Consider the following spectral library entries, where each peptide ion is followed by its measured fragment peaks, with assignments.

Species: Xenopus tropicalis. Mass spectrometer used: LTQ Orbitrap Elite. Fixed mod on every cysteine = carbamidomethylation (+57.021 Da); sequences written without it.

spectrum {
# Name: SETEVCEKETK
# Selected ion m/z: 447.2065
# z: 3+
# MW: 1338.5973
mass/charge  intensity    annotation
======================================
98.0609      3
101.0715     6
102.0557     25           imm E
117.1028     3
126.0555     34
129.1028     39           y1-18
130.0869     12           y1-17
133.0437     10           imm C(cam)
140.0712     10
144.0661     8
147.1131     17           y1
149.0240     14
149.0454     9
151.0426     3
154.0505     34
167.0560     8
168.0660     7
171.0768     25
171.1505     6
175.1193     7
183.1137     3
185.0928     20
187.1445     8
189.0875     97           a2
199.0724     6            b2-18
201.1238     12
203.1031     47
213.0878     9
217.0824     42           b2
223.0648     10
225.0429     3
230.1508     7            y2-18
231.0982     56
240.1351     9
248.1615     33           y2
290.0809     10
313.0143     6
330.1663     6            TEV internal
342.1316     5
343.0168     14
359.0294     21
359.1937     7            y3-18
361.0274     100
362.0254     3
371.1396     5            EVC-18 internal
377.2029     7            y3
389.1500     3            EVC internal
397.6891     10           y6^2
418.1754     3            CEK internal
431.0892     7
502.7388     9            y8-18^2
505.3014     15           y4
511.7468     3            y8^2
547.2188     10           CEKE internal
562.2724     13           y9^2
634.3398     14           y5
646.2848     7
648.2714     5
649.2765     5
693.3235     6
694.3261     6
777.3546     5            y6-17
794.3738     46           y6
893.4431     35           y7
}
Estimated probability: 0.99

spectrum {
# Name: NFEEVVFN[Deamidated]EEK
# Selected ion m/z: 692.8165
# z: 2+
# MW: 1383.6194
mass/charge  intensity    annotation
======================================
97.4135      11
101.0712     11
101.8692     5
102.0549     8            imm E
106.4247     5
110.0713     29
120.0806     65           imm F
129.1019     10           y1-18
130.0652     8
130.0867     4            y1-17
136.0755     23
147.1126     11           y1
157.4583     5
159.1117     5
169.1331     10
171.0753     6
173.0911     5
175.0864     5
175.1186     30
199.1796     25
217.0967     24
234.1230     100          a2
245.0927     5            b2-17
249.1223     6
258.1440     11           y2-18
259.0910     5            EE internal
262.1180     40           b2
266.1220     7
276.1567     18           y2
296.1897     5
332.1216     7
358.1592     7            EEV internal
387.1857     25           y3-18
391.1604     29           b3
392.1456     5            FN[Deamidated]E internal
405.1980     22           y3
419.5261     5
458.3065     5
502.2237     6
520.2224     54
524.9816     5
649.2802     7            y5-18
667.2908     64           y5
766.3582     39           y6
823.5060     9
835.3856     6
839.4686     7
865.4249     32
994.4514     19
1105.4723    7
1123.4955    34           y9
}
Estimated probability: 0.99

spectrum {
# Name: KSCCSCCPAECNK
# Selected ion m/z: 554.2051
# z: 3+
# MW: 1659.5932
mass/charge  intensity    annotation
======================================
116.0166     22
129.1021     22           y1-18
133.0337     3
133.0429     64           imm C(cam)
139.0497     9
141.1015     9            PA-28 internal
147.1126     2            y1
169.0963     8            PA internal
175.1185     2
178.0640     9
202.0623     2
213.0329     2
226.1174     6
230.0598     3            SC-18 internal
240.1337     3
244.1097     2
248.0701     9            SC internal
261.1560     7            y2
266.6124     10           y4-18^2
275.0810     3            CN internal
298.1391     9            PAE internal
312.1177     2            b5^2
320.6305     6
321.0684     5            CC internal
337.6215     2
359.6627     17           y6^2
376.1656     7            b3
386.1102     3
393.1915     6
404.1635     6            y3-17
408.1001     13           SCC internal
421.1868     23           y3
425.1275     2
430.1779     2
445.1878     6
458.1727     11           CPAE internal
514.2097     3
519.1733     2            b4-17
532.2142     13           y4-18
536.1938     14           b4
550.2288     21           y4
568.1280     2            CCSC internal
571.7766     2
572.2155     3            PAECN internal
573.2057     3
590.2224     7
605.2122     12           b5-18
606.2238     2            b5-18 13C
621.2651     22           y5
622.2595     9            y5 13C
623.2266     24           b5
627.2989     2
640.2561     19
674.2407     3
692.2506     13
700.3088     3            y6-18
701.2975     8            y6-17
718.3174     100          y6
765.2533     3            b6-18
783.2582     18           b6
800.2843     7
852.2722     3
878.3530     6            y7
943.2851     7            b7
}
Estimated probability: 0.99

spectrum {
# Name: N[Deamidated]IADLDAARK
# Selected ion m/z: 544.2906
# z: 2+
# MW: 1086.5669
mass/charge  intensity    annotation
======================================
84.0446      2
84.0810      7            imm K-17
86.0966      22           imm L/I
88.0392      2            a1
101.0708     2
110.0711     7
120.0805     2
129.1019     6            y1-18
130.0861     3            y1-17
136.0751     2
141.0652     1
141.1015     2
147.1121     5            y1
156.1012     3
159.0755     2            AD-28 internal
173.1280     3
175.1181     2
183.1118     4
187.0707     3            AD internal
200.1386     6
201.1225     100          a2
228.1335     2
229.1172     34           b2
244.1640     1
273.1330     2
300.1539     6            b3
301.1273     2
317.1912     3
337.2022     4            y6^2
344.1432     1            DLD internal
374.2496     2            y3
394.7155     2            y7^2
415.1803     8            b4
428.2575     1            y4-17
430.2340     8            y8^2
432.2190     4
445.2861     16           y4
527.3084     2
542.3045     1            y5-18
560.3124     20           y5
660.3258     4
673.3958     17           y6
713.3510     2
731.3647     8
771.4039     2
788.4215     21           y7
841.4412     2            y8-18
859.4592     40           y8
}
Estimated probability: 0.99